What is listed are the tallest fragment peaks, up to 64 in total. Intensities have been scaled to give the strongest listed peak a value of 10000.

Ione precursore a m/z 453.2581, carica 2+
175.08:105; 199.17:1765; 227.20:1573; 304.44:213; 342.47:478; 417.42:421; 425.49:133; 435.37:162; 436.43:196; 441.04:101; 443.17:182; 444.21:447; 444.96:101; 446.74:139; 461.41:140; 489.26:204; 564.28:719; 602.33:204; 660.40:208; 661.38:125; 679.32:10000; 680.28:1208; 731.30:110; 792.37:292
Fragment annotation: 175.08 (y1) | 417.42 (y3) | 564.28 (y4) | 679.32 (y5) | 792.37 (y6) | 227.20 (b2) | 489.26 (b4) | 602.33 (b5) | 199.17 (a2) | 444.21 (p-H2O++) | 680.28 (y5 13C)
Proposed sequence: LIDFLER (almost certain, 98%)
PTMs: none; Formula: C42H68N10O12; Monoisotopic mass: 904.5018 Da; Mass error: -0.2 ppm; Bonds covered: 6 of 6; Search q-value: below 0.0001; Observed mass: 904.502 Da; Order not fixed by the main ion series: none

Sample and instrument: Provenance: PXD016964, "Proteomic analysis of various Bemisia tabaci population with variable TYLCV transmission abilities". The analysed material came from Bemisia tabaci. Proteins were subjected to digestion with trypsin. The data come from LTQ Orbitrap Velos. MS2 resolution: low (0.5 m/z tolerance).